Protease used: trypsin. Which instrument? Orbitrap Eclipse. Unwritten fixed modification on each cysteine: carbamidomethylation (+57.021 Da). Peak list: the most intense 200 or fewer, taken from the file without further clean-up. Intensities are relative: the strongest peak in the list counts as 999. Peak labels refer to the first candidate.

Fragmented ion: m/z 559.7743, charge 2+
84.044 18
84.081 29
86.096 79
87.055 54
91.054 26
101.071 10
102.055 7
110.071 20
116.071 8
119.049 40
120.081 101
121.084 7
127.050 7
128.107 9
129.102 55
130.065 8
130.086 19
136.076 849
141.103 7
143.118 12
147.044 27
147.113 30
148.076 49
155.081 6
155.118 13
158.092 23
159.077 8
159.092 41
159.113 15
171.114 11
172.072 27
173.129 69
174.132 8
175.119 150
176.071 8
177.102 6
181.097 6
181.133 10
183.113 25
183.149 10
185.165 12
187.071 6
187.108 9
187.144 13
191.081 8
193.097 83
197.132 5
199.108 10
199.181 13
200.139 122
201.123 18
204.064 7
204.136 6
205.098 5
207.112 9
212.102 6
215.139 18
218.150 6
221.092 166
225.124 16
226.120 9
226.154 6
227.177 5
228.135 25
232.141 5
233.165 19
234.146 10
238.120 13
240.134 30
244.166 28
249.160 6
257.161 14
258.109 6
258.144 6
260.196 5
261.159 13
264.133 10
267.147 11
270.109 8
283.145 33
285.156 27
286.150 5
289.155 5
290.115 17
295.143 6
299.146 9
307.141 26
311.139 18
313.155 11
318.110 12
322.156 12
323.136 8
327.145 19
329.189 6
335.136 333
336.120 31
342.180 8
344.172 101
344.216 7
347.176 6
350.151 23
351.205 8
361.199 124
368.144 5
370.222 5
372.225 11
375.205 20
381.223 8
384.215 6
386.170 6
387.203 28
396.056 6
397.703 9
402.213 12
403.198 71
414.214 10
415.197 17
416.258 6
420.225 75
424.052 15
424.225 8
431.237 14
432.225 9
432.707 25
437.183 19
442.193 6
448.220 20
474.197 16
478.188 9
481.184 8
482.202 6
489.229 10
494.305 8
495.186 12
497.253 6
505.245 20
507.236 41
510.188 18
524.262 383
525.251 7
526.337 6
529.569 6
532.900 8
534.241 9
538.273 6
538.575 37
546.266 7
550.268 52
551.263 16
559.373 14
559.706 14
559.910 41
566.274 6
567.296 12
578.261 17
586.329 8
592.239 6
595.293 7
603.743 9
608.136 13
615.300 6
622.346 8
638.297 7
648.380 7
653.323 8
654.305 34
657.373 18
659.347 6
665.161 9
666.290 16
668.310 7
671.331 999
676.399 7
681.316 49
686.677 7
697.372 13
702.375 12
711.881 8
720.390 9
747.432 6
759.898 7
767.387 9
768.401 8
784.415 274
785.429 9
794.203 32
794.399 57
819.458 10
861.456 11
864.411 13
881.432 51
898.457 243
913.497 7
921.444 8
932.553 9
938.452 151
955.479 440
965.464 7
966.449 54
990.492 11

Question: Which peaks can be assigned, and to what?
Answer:
  175.119 y1
  361.199 y2
  524.262 y3
  671.331 y4
  784.415 y5
  898.457 y6
  955.479 y7
  221.092 b2
  335.136 b3
  448.220 b4
  595.293 b5
  158.092 y1-NH3
  344.172 y2-NH3
  507.236 y3-NH3
  653.323 y4-H2O
  654.305 y4-NH3
  767.387 y5-NH3
  881.432 y6-NH3
  938.452 y7-NH3
  318.110 b3-NH3
  578.261 b5-NH3
  193.097 a2
  307.141 a3
  420.225 a4
  567.296 a5
  551.263 p-NH3^2
  172.072 internal GN
  200.139 internal NI-CO
  228.135 internal NI
  233.165 internal IF-CO
  261.159 internal IF
  283.145 internal FY-CO
  285.156 internal GNI
  311.139 internal FY
  322.156 internal YW-CO
  350.151 internal YW
  375.205 internal NIF
  424.225 internal IFY
  432.225 internal GNIF
  86.096 imm. L/I
  87.055 imm. N
  120.081 imm. F
  136.076 imm. Y
  159.092 imm. W
  121.084 imm. F M+1

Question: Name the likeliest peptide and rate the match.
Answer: YGNIFYWR - 0.99

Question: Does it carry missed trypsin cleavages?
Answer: Count: 0.

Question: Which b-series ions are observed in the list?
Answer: b2, b3, b4 and b5.

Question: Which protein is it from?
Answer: TPM domain-containing protein (KIW84_061990, A0A9D5A330, Pisum sativum), residues 203 to 210.